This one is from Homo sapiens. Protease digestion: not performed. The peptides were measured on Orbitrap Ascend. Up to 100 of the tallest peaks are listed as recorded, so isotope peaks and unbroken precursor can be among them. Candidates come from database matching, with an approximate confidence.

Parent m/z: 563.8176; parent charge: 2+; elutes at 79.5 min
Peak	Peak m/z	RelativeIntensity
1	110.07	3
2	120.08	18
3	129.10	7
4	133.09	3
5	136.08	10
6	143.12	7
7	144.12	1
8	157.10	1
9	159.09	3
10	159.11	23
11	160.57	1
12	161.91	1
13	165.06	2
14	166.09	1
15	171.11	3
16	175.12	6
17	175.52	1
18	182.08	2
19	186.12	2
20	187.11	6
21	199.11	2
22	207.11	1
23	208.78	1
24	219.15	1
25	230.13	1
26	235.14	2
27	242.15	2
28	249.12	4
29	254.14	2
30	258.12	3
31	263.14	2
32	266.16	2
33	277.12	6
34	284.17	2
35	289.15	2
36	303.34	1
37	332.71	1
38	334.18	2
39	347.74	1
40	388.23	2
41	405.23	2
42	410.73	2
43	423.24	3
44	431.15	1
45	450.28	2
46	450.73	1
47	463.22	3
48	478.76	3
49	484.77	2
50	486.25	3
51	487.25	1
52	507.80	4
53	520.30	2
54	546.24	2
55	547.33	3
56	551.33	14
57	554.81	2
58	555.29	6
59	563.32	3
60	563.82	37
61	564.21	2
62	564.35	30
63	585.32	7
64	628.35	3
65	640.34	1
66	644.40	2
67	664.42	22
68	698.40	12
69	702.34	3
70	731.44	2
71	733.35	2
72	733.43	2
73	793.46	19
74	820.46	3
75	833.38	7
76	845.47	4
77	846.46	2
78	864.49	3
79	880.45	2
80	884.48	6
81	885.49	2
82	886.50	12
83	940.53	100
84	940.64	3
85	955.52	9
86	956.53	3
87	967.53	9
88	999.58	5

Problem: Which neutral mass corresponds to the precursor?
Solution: Multiplying (m/z − 1.00728) by 2 gives a neutral mass of 1125.621 Da.

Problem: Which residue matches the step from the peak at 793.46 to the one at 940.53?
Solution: The peaks are 147.07 apart, matching phenylalanine (F) with residue mass 147.07.

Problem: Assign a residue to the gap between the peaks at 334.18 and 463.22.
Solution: Here the gap is 129.04, a match for glutamate (E) with its residue mass of 129.04.

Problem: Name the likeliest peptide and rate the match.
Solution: SVFELTFKR
Estimated confidence: confident, 99%

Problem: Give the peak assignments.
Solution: imm F (120.08), a2+ (159.11), y1+ (175.12), b2+ (187.11), internal TF (249.12), internal FE (277.12), y5++ (332.71), b3+ (334.18), y6-H2O++ (388.23), y3+ (450.28), b4+ (463.22), y8++ (520.30), y4+ (551.33), parent-H2O++ (554.81), parent++ (563.82), y5+ (664.42), y6+ (793.46), y7+ (940.53)

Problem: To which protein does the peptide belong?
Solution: Vacuolar protein sorting-associated protein 8 homolog (VPS8, Q8N3P4), residues 267 to 275.